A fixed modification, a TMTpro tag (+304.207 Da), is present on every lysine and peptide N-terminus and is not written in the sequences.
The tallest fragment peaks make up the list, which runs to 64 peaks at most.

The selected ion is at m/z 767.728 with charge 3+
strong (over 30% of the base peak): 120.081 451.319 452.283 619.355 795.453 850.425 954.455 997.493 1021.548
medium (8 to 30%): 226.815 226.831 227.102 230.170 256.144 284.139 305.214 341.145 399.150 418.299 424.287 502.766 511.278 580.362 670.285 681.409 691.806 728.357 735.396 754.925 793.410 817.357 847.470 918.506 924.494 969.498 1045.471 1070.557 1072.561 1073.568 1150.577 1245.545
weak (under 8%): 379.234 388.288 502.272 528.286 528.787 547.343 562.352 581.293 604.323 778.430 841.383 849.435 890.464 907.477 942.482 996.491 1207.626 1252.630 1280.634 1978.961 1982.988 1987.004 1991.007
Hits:
* FPADDFPWPENTEK [99%]
Modifications: only the fixed ones | Explained intensity: 59% | Backbone bonds with an ion: 11 of 13 | Protein: Penicillin-binding protein 1B (mrcB, Q6MI27) | Protein's organism: Bdellovibrio bacteriovorus | Order not fixed by the main ion series: P2-D4
Peak labels: 850.425 [b5]; 452.283 [b1]; 997.493 [b6]; 1021.548 [y6]; 451.319 [y1]; 120.081 [imm(F)]; 795.453 [y4]; 511.278 [y6^2]; 580.362 [y2]; 227.102 [internal-PE]; 256.144 [internal-PW-CO]; 735.396 [b4]; 681.409 [y3]; 969.498 [a6]; 284.139 [internal-PW]; 341.145 [internal-PEN]; 424.287 [a1]; 924.494 [y5]; 305.214 [cleaved tag]; 399.150 [internal-PADD]; 502.766 [y6-NH3^2]; 778.430 [y4-NH3]; 1280.634 [b8]; 907.477 [y5-NH3]; 1252.630 [a8]; 604.323 [y7^2]; 502.272 [y6-H2O^2]; 562.352 [y2-H2O]; 1207.626 [y7]

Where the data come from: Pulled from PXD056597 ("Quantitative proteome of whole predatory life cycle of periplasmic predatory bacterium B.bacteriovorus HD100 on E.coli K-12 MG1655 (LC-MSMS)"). Source organism: Bdellovibrio bacteriovorus HD100. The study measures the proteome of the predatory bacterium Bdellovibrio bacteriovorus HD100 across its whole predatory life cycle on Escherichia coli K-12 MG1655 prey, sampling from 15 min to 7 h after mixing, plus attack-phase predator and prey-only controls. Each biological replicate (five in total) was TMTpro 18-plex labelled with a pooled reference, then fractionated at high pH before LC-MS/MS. Sample details: strain: HD100 and K-12 MG1655; material: cell pellet; genotype: wild type; medium: Ca/HEPES buffer. The peptides come from proteins digested with trypsin. The mass spectrometer was Orbitrap Fusion Lumos.